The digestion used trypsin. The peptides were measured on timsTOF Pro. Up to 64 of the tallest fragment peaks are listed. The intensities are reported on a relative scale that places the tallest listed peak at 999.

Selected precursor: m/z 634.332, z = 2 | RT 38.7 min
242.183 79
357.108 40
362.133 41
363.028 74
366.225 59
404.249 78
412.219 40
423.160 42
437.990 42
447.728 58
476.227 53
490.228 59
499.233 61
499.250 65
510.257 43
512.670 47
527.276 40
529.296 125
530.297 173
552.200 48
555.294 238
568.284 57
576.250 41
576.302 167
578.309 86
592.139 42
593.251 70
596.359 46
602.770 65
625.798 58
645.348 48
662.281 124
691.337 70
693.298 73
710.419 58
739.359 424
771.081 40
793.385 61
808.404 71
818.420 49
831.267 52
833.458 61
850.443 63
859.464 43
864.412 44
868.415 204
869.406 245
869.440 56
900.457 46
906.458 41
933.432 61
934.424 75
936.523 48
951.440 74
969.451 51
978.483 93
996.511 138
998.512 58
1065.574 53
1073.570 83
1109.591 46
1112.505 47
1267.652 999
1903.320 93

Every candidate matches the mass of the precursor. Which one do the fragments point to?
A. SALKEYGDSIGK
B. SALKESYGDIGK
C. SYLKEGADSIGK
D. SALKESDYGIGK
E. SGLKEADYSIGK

A
The number of matched b and y ions is 11 for A, 8 for B, 4 for C, 8 for D and 4 for E.

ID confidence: high
Peak annotations:
- y(4), 404.25
- b(9)++, 476.23
- b(5), 529.30
- y(10)++, 555.29
- y(6), 576.30
- y(7), 739.36
- b(8), 864.41
- y(8), 868.42
- b(9)-H2O, 933.43
- b(9)-NH3, 934.42
- b(9), 951.44
- y(9)-H2O, 978.48
- y(9), 996.51
- y(10), 1109.59
- precursor, 1267.65